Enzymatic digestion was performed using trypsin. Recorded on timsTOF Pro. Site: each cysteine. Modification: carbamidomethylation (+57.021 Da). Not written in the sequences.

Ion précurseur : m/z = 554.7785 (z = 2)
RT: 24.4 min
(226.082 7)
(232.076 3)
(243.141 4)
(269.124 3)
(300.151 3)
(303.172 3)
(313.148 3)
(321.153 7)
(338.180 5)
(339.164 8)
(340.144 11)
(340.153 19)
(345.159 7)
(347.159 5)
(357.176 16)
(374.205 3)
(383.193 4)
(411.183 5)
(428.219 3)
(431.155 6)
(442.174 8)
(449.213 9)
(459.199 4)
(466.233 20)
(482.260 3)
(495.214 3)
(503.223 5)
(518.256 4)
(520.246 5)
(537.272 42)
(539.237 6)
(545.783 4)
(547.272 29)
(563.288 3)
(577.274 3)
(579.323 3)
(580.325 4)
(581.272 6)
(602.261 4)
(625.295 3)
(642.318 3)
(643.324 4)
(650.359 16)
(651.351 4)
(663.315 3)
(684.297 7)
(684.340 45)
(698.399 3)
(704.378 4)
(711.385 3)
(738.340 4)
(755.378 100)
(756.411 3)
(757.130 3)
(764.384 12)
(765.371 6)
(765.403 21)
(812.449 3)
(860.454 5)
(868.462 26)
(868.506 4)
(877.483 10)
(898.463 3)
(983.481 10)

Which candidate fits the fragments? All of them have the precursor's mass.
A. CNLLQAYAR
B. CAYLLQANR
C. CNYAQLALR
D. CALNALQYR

(D)
Match counts for b and y ions: 0 for A, 2 for B, 0 for C and 9 for D.

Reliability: secure, 99%
Assigned peaks: 338.180 [y2+] | 466.233 [y3+] | 579.323 [y4+] | 650.359 [y5+] | 877.483 [y7+] | 232.076 [b2+] | 345.159 [b3+] | 459.199 [b4+] | 643.324 [b6+] | 321.153 [y2-NH3+] | 449.213 [y3-NH3+] | 860.454 [y7-NH3+] | 442.174 [b4-NH3+] | 545.783 [parent-H2O++]